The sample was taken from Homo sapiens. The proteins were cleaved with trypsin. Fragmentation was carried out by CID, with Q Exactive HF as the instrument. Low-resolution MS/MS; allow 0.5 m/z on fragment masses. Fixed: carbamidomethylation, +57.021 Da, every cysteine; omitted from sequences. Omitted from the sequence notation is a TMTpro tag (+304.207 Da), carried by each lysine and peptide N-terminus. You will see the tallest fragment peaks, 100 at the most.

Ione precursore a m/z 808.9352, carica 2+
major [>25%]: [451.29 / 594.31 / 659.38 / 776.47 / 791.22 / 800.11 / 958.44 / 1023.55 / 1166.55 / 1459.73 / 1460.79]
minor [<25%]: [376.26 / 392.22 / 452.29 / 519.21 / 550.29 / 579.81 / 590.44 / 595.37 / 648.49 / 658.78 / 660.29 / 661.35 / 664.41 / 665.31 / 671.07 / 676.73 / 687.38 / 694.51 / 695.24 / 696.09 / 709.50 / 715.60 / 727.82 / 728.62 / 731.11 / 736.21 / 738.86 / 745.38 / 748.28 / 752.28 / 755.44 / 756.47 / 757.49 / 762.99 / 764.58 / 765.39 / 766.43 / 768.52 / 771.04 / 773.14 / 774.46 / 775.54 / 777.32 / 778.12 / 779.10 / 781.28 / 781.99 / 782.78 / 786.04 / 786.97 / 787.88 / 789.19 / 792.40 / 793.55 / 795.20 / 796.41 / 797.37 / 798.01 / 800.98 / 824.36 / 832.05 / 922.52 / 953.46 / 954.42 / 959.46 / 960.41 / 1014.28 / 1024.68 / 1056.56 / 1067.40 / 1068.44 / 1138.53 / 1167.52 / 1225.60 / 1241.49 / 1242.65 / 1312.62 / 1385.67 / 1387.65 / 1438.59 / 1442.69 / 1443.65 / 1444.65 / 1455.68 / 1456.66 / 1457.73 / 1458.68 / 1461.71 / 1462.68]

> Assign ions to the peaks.
550.29 -> y2, 664.41 -> y3, 793.55 -> y4, 922.52 -> y5, 1023.55 -> y6, 1225.60 -> y8, 392.22 -> b1, 594.31 -> b3, 824.36 -> b5, 953.46 -> b6, 1067.40 -> b7, 1166.55 -> b8, 775.54 -> y4-18, 776.47 -> y4-17, 796.41 -> a5, 451.29 -> y1 or a2, 800.11 -> parent-18^2+, 595.37 -> b3 M+1, 665.31 -> y3 M+1, 777.32 -> y4-17 M+1, 954.42 -> b6 M+1, 1024.68 -> y6 M+1, 1068.44 -> b7 M+1, 1167.52 -> b8 M+1

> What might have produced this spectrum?
SSDTEENVK, 0.99

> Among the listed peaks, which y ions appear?
y2, y3, y4, y5, y6 and y8.

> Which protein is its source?
Myc proto-oncogene protein (MYC, P01106), residues 362 to 370.

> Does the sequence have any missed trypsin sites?
No missed cleavages.

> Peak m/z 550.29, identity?
The signal at m/z 550.29 is annotated y2: the last 2 residues (VK), charge 1+.